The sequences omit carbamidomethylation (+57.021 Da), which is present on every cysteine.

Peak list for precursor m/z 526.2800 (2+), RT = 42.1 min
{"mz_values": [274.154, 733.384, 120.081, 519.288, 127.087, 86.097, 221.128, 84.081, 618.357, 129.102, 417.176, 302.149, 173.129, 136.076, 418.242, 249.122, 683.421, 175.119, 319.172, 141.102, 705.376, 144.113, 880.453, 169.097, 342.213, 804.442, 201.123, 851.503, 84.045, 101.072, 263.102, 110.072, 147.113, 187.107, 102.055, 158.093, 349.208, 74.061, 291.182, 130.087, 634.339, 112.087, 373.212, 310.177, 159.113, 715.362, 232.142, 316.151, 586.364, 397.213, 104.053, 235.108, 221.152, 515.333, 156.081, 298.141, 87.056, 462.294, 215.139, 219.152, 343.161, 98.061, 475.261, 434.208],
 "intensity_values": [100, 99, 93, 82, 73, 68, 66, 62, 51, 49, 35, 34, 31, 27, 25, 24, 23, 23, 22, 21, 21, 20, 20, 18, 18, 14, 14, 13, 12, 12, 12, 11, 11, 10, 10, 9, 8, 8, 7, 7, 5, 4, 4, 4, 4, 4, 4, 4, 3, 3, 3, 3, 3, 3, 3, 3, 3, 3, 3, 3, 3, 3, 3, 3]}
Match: K[Carbamyl]FDVTVSGR
Assignment confidence: 85%
Alternative assignments: n/a
Modified residues: carbamylation on K1 | Calculated monoisotopic mass: 1050.5458 Da | Error: -0.3 ppm | Precursor neutral mass: 1050.545 Da
Assignments: 175.119 y1, 232.142 y2, 418.242 y4, 519.288 y5, 618.357 y6, 880.453 y8, 319.172 b2, 434.208 b3, 733.384 b6, 158.093 y1-NH3, 302.149 b2-NH3, 417.176 b3-NH3, 144.113 a1, 291.182 a2, 298.141 internal DVT-H2O, 316.151 internal DVT, 74.061 imm(T), 112.087 imm(R-NH3), 120.081 imm(F)

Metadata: Organism: Dreissena polymorpha. Protein digestion was performed with trypsin. For these measurements the instrument was Q Exactive HF.